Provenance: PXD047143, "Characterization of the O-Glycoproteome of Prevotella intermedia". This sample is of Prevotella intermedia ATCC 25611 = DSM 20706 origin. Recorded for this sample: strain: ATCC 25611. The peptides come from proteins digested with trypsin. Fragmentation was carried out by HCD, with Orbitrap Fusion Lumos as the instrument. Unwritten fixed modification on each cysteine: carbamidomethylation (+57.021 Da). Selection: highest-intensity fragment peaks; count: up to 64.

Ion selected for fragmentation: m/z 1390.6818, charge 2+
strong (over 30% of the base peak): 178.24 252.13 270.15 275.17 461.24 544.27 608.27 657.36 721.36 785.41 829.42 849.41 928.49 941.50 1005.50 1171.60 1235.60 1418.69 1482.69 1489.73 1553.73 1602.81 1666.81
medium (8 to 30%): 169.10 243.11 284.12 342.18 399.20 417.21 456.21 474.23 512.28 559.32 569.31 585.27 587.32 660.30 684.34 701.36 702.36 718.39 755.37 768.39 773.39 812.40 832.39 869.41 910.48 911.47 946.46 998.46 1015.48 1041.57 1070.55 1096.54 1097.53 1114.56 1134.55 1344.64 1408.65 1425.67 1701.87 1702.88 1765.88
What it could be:
1. GEPATFGLNQVIAGW[Trp->Kynurenin]TEGVQLM[Oxidation]GEGAK	0.90
PTMs: oxidation to kynurenine on W15 and oxidation on M22; Explained intensity: 81%; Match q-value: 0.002; Neutral mass: 2779.349 Da
Peak annotations:
- y3+, 275.17
- y5+, 461.24
- y6+, 608.27
- y7+, 721.36
- y8+, 849.41
- y10+, 1005.50
- y11+, 1134.55
- y12+, 1235.60
- y13+, 1425.67
- y14+, 1482.69
- y15+, 1553.73
- y16+, 1666.81
- y17+, 1765.88
- b3+, 284.12
- b5+, 456.21
- b7+, 660.30
- b8+, 773.39
- b10+, 1015.48
- b11+, 1114.56
- y6-CH4SO+, 544.27
- y7-CH4SO+, 657.36
- y8-CH4SO+, 785.41
- y8-NH3+, 832.39
- y10-CH4SO+, 941.50
- y11-CH4SO+, 1070.55
- y12-CH4SO+, 1171.60
- y13-NH3+, 1408.65
- y14-CH4SO+, 1418.69
- y15-CH4SO+, 1489.73
- y16-CH4SO+, 1602.81
- y17-CH4SO+, 1701.87
- b6-H2O+, 585.27
- b8-H2O+, 755.37
- b9-H2O+, 869.41
- b10-NH3+, 998.46
- b11-H2O+, 1096.54
- b11-NH3+, 1097.53
- int. PA, 169.10
- int. NQ, 243.11
- int. PAT-H2O, 252.13
- int. PAT, 270.15
- int. NQV, 342.18
- int. PATF, 417.21
- int. PATFG, 474.23
- int. PATFGL, 587.32
- y17-CH4SO+ iso1, 1702.88